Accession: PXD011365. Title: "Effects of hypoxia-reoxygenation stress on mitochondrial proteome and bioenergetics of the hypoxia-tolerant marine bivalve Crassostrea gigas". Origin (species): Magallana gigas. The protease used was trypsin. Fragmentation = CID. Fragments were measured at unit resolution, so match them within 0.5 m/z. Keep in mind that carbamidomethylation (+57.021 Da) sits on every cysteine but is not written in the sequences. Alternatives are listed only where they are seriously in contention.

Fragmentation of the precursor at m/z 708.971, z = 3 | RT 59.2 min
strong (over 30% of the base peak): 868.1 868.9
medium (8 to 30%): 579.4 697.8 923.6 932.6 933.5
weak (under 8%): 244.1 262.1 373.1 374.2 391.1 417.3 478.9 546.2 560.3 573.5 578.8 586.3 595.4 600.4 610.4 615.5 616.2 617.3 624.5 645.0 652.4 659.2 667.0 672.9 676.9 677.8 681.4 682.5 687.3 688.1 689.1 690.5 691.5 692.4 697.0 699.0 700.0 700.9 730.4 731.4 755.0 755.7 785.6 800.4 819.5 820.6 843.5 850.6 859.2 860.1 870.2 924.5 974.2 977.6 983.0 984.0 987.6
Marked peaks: 244.1: b2-H2O | 262.1: b2 | 373.1: b3-H2O | 374.2: b3-H2O 13C | 391.1: b3 | 546.2: y4 | 624.5: y9(2+) | 697.8: y10(2+) | 755.0: y11(2+) | 868.1: y13(2+) | 923.6: y14-H2O(2+) | 932.6: y14(2+) | 983.0: y15(2+)
Peptide call: CTEPENFQYHCLENQR
Est. probability: 90%
Theoretical neutral mass: 2123.8789 Da; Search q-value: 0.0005; Neutral mass: 2123.891 Da; Order not fixed by the main ion series: P4-E5, Q8-L12, E13-R16